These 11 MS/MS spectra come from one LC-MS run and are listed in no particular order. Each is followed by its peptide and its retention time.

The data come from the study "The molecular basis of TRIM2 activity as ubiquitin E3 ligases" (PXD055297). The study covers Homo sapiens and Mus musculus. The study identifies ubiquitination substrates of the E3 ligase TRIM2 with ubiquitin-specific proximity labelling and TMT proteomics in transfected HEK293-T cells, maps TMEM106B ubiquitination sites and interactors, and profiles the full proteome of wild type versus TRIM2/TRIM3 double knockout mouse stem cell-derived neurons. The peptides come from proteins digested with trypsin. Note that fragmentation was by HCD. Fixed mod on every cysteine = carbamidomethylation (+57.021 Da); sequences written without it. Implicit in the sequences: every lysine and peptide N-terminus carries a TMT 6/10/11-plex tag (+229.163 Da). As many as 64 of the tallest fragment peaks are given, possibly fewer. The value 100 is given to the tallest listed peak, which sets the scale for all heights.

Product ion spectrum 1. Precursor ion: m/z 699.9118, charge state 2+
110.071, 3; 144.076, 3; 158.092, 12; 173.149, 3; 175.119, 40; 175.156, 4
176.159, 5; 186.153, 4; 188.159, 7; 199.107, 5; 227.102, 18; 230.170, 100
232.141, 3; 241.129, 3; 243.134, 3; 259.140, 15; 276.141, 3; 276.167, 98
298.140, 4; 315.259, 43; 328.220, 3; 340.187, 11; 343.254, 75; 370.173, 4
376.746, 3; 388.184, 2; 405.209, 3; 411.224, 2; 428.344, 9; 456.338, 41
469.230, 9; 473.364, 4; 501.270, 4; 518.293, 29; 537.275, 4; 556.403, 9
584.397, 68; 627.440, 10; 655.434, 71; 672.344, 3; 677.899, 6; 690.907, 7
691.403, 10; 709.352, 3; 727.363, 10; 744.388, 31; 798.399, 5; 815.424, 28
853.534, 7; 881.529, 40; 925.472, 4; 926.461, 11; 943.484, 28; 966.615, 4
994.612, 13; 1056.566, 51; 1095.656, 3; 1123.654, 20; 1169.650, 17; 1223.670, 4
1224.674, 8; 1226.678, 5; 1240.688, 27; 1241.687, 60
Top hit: LLQAPELETR - 99%
Annotation: 158.092 y1-NH3; 175.119 y1; 199.107 PE-CO internal; 227.102 PE internal; 230.170 tag ion; 243.134 EL internal; 259.140 y2-NH3; 276.167 y2; 298.140 APE internal; 315.259 a1; 340.187 PEL internal; 343.254 b1; 388.184 y3-NH3; 405.209 y3; 411.224 APEL internal; 428.344 a2; 456.338 b2; 469.230 PELE internal; 501.270 y4-NH3; 518.293 y4; 556.403 a3; 584.397 b3; 627.440 a4; 655.434 b4; 690.907 p-H2O²⁺; 691.403 p-NH3²⁺; 727.363 y6-NH3; 744.388 y6; 798.399 y7-NH3; 815.424 y7; 853.534 a6; 881.529 b6; 925.472 y8-H2O; 926.461 y8-NH3; 943.484 y8; 966.615 a7; 994.612 b7; 1056.566 y9; 1095.656 a8; 1123.654 b8
Recorded at 63.0 min

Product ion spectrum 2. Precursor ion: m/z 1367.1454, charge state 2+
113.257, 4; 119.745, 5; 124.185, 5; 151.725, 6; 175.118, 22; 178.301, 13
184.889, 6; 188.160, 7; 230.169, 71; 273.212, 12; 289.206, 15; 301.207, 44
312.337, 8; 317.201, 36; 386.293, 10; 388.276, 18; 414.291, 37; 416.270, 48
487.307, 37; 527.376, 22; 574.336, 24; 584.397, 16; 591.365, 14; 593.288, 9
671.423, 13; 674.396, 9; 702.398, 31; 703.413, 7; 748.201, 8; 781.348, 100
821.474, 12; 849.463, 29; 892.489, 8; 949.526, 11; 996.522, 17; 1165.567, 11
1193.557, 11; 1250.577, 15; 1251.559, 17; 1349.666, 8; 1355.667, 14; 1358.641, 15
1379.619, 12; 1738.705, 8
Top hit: SVASQFFTQEEGPSIDGMTTSER - 99%
Annotation: 175.118 y1; 230.169 tag ion; 289.206 a1; 317.201 b1; 388.276 a2; 416.270 b2; 487.307 b3; 574.336 b4; 593.288 y5; 702.398 b5; 781.348 y7; 821.474 a6; 849.463 b6; 996.522 b7; 1193.557 y11; 1250.577 y12; 1358.641 p-NH3²⁺; 1379.619 y13
Recorded at 74.9 min

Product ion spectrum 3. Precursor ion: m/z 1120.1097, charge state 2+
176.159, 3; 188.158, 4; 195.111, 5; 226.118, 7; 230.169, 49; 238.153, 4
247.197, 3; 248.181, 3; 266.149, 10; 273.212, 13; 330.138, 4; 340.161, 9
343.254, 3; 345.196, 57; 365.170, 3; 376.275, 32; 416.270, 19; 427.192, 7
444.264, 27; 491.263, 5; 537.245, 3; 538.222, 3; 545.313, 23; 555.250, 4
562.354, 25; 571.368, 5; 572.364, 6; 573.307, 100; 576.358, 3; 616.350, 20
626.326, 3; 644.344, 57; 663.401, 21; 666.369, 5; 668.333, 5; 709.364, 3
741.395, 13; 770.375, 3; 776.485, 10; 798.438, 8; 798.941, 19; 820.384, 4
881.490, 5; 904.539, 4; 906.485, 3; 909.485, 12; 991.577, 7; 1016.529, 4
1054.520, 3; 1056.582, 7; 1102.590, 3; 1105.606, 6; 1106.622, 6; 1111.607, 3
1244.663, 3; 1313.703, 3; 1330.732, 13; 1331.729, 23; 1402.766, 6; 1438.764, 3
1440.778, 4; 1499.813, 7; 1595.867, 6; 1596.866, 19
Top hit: DVEAPPAPQNSQLTWK - 99%
Annotation: 195.111 PP internal; 226.118 PQ internal; 230.169 tag ion; 266.149 APP internal; 330.138 QNS internal; 340.161 PQN internal; 345.196 b1; 376.275 y1; 416.270 a2; 427.192 PQNS internal; 444.264 b2; 491.263 PPAPQ internal; 545.313 a3; 555.250 PQNSQ internal; 562.354 y2; 573.307 b3; 616.350 a4; 644.344 b4; 663.401 y3; 668.333 PQNSQL internal; 741.395 b5; 776.485 y4; 798.438 y12²⁺; 881.490 a7; 904.539 y5; 909.485 b7; 991.577 y6; 1313.703 y9-NH3; 1330.732 y9; 1595.867 y12
Recorded at 61.8 min

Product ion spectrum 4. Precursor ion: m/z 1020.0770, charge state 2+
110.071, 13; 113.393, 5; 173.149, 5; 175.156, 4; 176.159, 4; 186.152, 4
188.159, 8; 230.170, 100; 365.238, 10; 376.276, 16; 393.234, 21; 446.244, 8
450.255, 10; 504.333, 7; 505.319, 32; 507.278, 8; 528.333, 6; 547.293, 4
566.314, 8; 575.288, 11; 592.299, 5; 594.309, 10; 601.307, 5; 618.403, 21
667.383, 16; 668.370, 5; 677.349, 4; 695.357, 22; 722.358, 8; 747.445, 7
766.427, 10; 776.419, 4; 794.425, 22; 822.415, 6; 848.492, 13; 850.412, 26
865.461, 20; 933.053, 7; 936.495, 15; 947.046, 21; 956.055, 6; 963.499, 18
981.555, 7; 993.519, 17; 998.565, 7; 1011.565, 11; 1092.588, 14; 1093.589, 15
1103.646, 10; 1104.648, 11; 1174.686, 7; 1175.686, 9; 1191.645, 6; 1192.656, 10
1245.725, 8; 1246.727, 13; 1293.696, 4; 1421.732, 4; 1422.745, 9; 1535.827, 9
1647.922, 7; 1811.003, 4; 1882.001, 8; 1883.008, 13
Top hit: YGGSTVAAGVVTEIKE - 99%
Annotation: 230.170 tag ion; 365.238 a1; 393.234 b1; 450.255 b2; 505.319 y2; 507.278 b3; 566.314 a4; 594.309 b4; 618.403 y3; 677.349 b5-H2O; 695.357 b5; 747.445 y4; 766.427 a6; 776.419 b6-H2O; 794.425 b6; 848.492 y5; 865.461 b7; 936.495 b8; 993.519 b9; 1011.565 p-NH3²⁺; 1092.588 b10; 1093.589 b10+i; 1103.646 y8; 1104.648 y8+i; 1174.686 y9; 1175.686 y9+i; 1245.725 y10
Recorded at 69.5 min

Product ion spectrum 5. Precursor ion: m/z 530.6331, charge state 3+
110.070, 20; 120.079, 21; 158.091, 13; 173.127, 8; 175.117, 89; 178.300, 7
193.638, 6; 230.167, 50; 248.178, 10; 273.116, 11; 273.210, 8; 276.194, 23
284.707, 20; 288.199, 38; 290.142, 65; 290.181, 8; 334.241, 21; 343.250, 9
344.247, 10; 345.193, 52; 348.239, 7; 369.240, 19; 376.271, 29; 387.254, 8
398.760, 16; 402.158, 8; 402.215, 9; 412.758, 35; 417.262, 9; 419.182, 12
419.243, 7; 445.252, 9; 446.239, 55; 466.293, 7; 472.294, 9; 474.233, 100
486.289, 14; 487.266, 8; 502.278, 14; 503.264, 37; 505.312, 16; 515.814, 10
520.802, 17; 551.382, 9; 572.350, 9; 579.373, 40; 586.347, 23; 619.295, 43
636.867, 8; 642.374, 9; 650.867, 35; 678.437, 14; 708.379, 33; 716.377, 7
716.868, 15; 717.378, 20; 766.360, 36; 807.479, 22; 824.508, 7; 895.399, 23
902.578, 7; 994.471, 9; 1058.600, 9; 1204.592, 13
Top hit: RPIVEFSLEDR - 99%
Annotation: 120.079 immonium F; 158.091 y1-NH3; 175.117 y1; 193.638 b1²⁺; 230.167 tag ion; 273.116 y2-NH3; 290.142 y2; 348.239 b4²⁺; 402.158 y3-NH3; 412.758 b5²⁺; 419.182 y3; 466.293 b2-NH3; 486.289 b6²⁺; 520.802 b7-H2O²⁺; 579.373 b3-NH3; 586.347 b8²⁺; 619.295 y5; 650.867 b9²⁺; 678.437 b4-NH3; 708.379 b10²⁺; 766.360 y6; 807.479 b5-NH3; 824.508 b5; 895.399 y7; 994.471 y8; 1058.600 b7; 1204.592 y10
Recorded at 58.7 min

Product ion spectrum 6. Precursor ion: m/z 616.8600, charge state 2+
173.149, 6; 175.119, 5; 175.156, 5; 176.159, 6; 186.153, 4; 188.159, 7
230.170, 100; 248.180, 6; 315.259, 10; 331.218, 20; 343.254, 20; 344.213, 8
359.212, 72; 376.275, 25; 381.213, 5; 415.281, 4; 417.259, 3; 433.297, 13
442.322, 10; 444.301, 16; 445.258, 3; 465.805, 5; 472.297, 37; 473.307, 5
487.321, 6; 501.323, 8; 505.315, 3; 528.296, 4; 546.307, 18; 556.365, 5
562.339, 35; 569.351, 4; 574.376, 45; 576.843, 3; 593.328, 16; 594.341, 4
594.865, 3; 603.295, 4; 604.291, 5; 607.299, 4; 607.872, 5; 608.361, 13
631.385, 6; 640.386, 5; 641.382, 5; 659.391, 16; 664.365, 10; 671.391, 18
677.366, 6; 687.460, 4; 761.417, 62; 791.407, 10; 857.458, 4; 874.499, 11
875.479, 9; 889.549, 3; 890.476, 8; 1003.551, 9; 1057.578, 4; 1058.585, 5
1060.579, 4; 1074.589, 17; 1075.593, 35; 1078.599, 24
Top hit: ELPACGK - 99%
Annotation: 230.170 tag ion; 331.218 a1; 359.212 b1; 376.275 y1; 381.213 y5²⁺; 433.297 y2; 444.301 a2; 472.297 b2; 569.351 b3; 593.328 y3; 640.386 b4; 664.365 y4; 761.417 y5; 874.499 y6
Recorded at 33.6 min

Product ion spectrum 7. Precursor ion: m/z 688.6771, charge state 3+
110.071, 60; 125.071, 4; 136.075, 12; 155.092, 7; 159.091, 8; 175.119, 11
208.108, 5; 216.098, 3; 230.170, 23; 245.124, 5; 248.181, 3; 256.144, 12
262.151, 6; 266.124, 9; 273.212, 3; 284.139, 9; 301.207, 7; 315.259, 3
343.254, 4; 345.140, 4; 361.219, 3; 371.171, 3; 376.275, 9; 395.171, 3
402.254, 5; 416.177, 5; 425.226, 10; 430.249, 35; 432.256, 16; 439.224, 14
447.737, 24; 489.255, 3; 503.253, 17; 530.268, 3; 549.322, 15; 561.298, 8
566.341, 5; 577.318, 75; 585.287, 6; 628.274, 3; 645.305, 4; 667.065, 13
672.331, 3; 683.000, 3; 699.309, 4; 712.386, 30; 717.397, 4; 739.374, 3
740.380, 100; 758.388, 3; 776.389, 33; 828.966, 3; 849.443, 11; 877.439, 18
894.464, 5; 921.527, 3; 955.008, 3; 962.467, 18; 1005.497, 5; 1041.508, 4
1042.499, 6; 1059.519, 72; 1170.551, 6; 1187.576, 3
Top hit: AEFYHQPWSQEAVSR - 99%
Annotation: 110.071 immonium H; 136.075 immonium Y; 159.091 immonium W; 175.119 y1; 216.098 SQ internal; 230.170 tag ion; 245.124 y2-NH3; 256.144 PW-CO internal; 262.151 y2; 266.124 HQ internal; 273.212 a1; 284.139 PW internal; 301.207 b1; 345.140 SQE internal; 361.219 y3; 371.171 PWS internal; 402.254 a2; 416.177 SQEA internal; 430.249 b2; 432.256 y4; 439.224 b5²⁺; 503.253 b6²⁺; 530.268 y9²⁺; 549.322 a3; 561.298 y5; 577.318 b3; 585.287 y10-H2O²⁺; 628.274 PWSQE internal; 672.331 y6-NH3; 683.000 p-NH3³⁺; 699.309 PWSQEA internal; 712.386 a4; 740.380 b4; 776.389 y7; 849.443 a5; 877.439 b5; 962.467 y8; 1005.497 b6; 1041.508 y9-H2O; 1042.499 y9-NH3; 1059.519 y9; 1170.551 y10-NH3; 1187.576 y10
Recorded at 51.1 min

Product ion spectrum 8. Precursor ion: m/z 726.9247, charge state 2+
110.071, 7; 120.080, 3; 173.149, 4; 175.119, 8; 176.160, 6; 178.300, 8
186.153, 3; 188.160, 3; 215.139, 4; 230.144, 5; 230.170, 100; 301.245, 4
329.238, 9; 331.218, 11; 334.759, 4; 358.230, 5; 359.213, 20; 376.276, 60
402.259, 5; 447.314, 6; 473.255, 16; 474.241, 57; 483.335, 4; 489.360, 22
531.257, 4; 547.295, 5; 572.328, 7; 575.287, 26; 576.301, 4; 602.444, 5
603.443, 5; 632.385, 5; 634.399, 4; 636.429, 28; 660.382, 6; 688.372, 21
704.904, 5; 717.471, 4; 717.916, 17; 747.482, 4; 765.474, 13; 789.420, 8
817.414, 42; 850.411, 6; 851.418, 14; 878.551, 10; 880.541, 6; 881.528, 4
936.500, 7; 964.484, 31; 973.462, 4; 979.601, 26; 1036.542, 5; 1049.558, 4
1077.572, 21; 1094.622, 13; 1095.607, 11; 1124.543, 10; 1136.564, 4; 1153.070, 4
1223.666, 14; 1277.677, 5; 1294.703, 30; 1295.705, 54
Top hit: EDTLEFLK - 99%
Annotation: 120.080 immonium F; 215.139 TL internal; 230.170 tag ion; 331.218 a1; 359.213 b1; 376.276 y1; 474.241 b2; 489.360 y2; 547.295 a3; 575.287 b3; 636.429 y3; 688.372 b4; 717.916 p-H2O²⁺; 765.474 y4; 789.420 a5; 817.414 b5; 878.551 y5; 964.484 b6; 979.601 y6; 1077.572 b7; 1094.622 y7
Recorded at 73.6 min

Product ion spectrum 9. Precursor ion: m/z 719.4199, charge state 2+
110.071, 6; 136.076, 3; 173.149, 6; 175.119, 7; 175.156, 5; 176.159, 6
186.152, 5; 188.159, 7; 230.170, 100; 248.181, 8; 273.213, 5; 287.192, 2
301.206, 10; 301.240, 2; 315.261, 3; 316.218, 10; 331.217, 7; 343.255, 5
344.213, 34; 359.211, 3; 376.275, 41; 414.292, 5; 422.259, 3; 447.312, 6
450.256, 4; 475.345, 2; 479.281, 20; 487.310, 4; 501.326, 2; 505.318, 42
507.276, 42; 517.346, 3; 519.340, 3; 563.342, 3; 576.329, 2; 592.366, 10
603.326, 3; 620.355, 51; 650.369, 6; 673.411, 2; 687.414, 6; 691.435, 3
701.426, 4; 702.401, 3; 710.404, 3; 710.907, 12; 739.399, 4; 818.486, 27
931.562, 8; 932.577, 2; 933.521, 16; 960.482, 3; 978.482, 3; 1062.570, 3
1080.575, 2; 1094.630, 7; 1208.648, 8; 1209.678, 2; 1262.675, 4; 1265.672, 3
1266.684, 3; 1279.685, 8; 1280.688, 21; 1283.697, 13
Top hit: NYIVVDEK - 99%
Annotation: 136.076 immonium Y; 230.170 tag ion; 316.218 a1; 344.213 b1; 376.275 y1; 479.281 a2; 487.310 y2-H2O; 505.318 y2; 507.276 b2; 592.366 a3; 603.326 b3-NH3; 620.355 b3; 701.426 b4-H2O; 702.401 b4-NH3; 710.907 p-NH3²⁺; 818.486 b5; 931.562 y6; 933.521 b6; 1062.570 b7; 1094.630 y7
Recorded at 51.9 min

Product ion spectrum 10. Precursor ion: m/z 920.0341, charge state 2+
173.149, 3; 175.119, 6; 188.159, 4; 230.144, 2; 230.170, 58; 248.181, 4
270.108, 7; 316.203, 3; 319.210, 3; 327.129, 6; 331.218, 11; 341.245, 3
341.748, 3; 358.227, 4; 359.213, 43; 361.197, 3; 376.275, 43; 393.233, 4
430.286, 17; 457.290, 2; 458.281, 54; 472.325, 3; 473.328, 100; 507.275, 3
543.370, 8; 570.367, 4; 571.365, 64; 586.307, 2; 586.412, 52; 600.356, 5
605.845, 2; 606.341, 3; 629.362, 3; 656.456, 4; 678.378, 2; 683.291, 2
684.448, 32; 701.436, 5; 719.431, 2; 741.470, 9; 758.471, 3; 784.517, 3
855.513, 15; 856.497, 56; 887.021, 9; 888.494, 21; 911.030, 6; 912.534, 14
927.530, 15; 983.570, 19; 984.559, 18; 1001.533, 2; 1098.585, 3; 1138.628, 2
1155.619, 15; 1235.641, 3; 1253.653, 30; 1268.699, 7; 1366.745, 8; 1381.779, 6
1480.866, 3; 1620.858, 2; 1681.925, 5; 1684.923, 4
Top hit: EVLLGDAGPGDLPK - 99%
Annotation: 230.170 tag ion; 270.108 PGD internal; 327.129 GPGD internal; 331.218 a1; 359.213 b1; 376.275 y1; 430.286 a2; 458.281 b2; 473.328 y2; 543.370 a3; 571.365 b3; 586.412 y3; 656.456 a4; 684.448 b4; 701.436 y4; 741.470 b5; 855.513 y6; 856.497 b6; 911.030 p-H2O²⁺; 912.534 y7; 927.530 b7; 983.570 y8; 984.559 b8; 1138.628 b10; 1155.619 y10; 1235.641 b11-H2O; 1253.653 b11; 1268.699 y11; 1366.745 b12; 1381.779 y12; 1480.866 y13
Recorded at 71.0 min

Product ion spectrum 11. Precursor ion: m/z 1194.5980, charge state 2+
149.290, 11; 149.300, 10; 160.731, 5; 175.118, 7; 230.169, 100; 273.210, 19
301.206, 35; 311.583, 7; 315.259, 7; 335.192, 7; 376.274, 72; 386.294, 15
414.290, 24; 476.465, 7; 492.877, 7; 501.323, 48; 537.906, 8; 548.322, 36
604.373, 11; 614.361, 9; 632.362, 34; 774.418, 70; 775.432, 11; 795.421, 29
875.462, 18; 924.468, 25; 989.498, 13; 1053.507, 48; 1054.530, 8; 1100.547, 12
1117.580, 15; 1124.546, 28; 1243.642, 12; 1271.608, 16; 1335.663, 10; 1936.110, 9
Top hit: ALSMYEEAFQNTPEGDK - 99%
Annotation: 230.169 tag ion; 273.210 a1; 301.206 b1; 376.274 y1; 386.294 a2; 414.290 b2; 501.323 b3; 548.322 y3; 632.362 b4; 774.418 y5; 795.421 b5; 875.462 y6; 924.468 b6; 989.498 y7; 1053.507 b7; 1100.547 y8-NH3; 1124.546 b8; 1271.608 b9; 1335.663 y10
Recorded at 76.9 min